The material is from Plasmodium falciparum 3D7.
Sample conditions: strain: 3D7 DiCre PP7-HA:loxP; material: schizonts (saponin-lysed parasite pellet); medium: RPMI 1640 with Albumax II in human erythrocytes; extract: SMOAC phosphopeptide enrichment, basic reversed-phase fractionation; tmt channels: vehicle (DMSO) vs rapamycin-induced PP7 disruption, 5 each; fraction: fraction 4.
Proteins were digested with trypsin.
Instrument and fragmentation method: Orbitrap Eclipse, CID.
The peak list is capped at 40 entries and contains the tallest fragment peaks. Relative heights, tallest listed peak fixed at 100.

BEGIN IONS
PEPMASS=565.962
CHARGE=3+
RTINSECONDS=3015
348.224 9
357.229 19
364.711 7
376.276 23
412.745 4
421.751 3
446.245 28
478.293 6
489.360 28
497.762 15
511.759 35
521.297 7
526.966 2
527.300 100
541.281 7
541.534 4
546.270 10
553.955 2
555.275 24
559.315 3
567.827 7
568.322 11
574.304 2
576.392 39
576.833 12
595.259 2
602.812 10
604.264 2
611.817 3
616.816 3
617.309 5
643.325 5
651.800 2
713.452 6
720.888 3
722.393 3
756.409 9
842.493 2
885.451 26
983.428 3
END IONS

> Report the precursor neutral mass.
Evaluating 3 × (m/z − 1.00728) gives 1694.864 Da.

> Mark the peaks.
y4-18^2 = 348.224 | y4^2 = 357.229 | y1 = 376.276 | y5-18^2 = 412.745 | y5^2 = 421.751 | b2 = 446.245 | y6^2 = 478.293 | y2 = 489.360 | b7-98^2 = 511.759 | b8-98^2 = 555.275 | b3 = 574.304 | y3 = 576.392 | y8-98^2 = 576.833 | b8-18^2 = 595.259 | b8^2 = 604.264 | b9-98^2 = 611.817 | y8-18^2 = 616.816 | y8-17^2 = 617.309 | b4-98 = 643.325 | b9-18^2 = 651.800 | y4 = 713.452 | b5-98 = 756.409 | y5 = 842.493 | b6-98 = 885.451 | b6 = 983.428

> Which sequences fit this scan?
[TMT6plex]-TDQS[Phospho]IEHSIK[TMT6plex], 99%

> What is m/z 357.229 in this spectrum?
mz=357.229; ion=y4^2; description=the last 4 residues (HSIK), charge 2+

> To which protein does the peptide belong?
Uncharacterized protein (PF3D7_0707200, C0H4L9), residues 1867 to 1876.